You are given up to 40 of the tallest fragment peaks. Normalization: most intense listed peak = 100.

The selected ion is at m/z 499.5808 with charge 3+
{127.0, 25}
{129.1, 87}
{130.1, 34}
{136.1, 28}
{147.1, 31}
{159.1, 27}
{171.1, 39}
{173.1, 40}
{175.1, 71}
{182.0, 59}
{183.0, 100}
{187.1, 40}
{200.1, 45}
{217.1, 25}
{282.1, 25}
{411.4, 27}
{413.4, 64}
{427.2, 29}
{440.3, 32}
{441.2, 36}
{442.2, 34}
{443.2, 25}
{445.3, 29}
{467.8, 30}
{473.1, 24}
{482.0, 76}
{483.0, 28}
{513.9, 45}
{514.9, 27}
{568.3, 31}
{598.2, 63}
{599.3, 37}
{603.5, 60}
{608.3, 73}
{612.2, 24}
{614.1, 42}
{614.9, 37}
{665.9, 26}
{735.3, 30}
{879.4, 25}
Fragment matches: y1+ +R = 175.1, y3++ +GI = 173.1, y6+ +VGP = 598.2, y7+ +H = 735.3, y8++ +S = 411.4, y9+ +G = 879.4, y9++ = 440.3, y10++ +M[Oxidation] = 513.9, b3-NH3+ = 282.1, a2+ = 200.1
Best candidate: QVAGDM[Oxidation]GSHVGPGIR - high or QAVGDM[Oxidation]GSHVGPGIR - very low
The order of two neighbouring residues is in doubt.
Chemical formula: C61H101N21O21S
Monoisotopic mass: 1495.7202 Da
Error: +0.3 ppm
From protein: Transmembrane protein 132A (Tmem132a, Q80WF4)
Protein's organism: Rattus norvegicus
Precursor neutral mass: 1495.721 Da
Residues the ladder does not order: Q1-D5, V10-P12, G13-I14

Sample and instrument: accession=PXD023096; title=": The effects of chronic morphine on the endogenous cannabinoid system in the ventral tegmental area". organism=Rattus norvegicus. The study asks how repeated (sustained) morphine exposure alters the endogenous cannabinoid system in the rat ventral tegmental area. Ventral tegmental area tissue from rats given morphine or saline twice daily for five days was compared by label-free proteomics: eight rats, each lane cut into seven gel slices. Sample details: strain: Sprague Dawley; material: ventral tegmental area tissue; extract: RIPA lysate, SDS-PAGE in-gel trypsin digest. Note that the instrument was Orbitrap Fusion Lumos. Low-resolution MS/MS; allow 0.5 m/z on fragment masses.